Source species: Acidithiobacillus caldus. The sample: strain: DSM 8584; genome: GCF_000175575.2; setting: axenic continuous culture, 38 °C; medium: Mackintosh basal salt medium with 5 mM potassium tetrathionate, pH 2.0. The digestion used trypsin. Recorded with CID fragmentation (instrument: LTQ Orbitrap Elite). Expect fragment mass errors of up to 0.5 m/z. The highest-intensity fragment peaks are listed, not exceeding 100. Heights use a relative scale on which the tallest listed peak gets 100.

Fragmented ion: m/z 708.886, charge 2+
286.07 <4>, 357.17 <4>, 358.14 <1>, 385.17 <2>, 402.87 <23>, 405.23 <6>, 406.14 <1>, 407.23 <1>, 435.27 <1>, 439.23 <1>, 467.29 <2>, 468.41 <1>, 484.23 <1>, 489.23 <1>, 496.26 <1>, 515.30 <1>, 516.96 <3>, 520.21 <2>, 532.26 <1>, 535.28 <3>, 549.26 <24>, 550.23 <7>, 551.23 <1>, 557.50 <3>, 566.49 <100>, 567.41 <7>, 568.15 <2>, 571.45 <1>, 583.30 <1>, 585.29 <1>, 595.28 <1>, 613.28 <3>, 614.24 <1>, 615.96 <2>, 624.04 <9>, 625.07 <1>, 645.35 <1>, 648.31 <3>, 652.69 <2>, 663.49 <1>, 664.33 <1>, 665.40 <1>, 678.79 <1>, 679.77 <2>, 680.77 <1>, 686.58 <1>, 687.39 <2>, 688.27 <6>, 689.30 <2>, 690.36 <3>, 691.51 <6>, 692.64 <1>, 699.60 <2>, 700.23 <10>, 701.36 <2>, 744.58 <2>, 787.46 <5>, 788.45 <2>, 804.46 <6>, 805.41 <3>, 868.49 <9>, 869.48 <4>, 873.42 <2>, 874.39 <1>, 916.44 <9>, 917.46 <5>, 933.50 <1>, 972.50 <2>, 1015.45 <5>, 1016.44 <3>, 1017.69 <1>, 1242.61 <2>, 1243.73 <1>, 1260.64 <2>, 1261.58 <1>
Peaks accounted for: [(286.07, "b3"), (357.17, "a4"), (385.17, "b4"), (402.87, "y7²⁺"), (516.96, "y9²⁺"), (549.26, "y5"), (550.23, "y5 isotope"), (566.49, "y10²⁺"), (613.28, "b6"), (614.24, "b6 isotope"), (624.04, "y11²⁺"), (687.39, "y6-H2O"), (688.27, "y6-NH3"), (689.30, "y6-NH3 isotope"), (787.46, "y7-NH3"), (788.45, "y7-NH3 isotope"), (804.46, "y7"), (805.41, "y7 isotope"), (868.49, "b8"), (869.48, "b8 isotope"), (916.44, "y8-NH3"), (917.46, "y8-NH3 isotope"), (1015.45, "y9-NH3"), (1016.44, "y9-NH3 isotope"), (1242.61, "b12"), (1243.73, "b12 isotope")]
Interpretation: LGDVVEVRPGYGR (confident)
PTMs: none | Formula: C62H101N19O19 | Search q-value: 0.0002 | Protein's organism: Acidithiobacillus caldus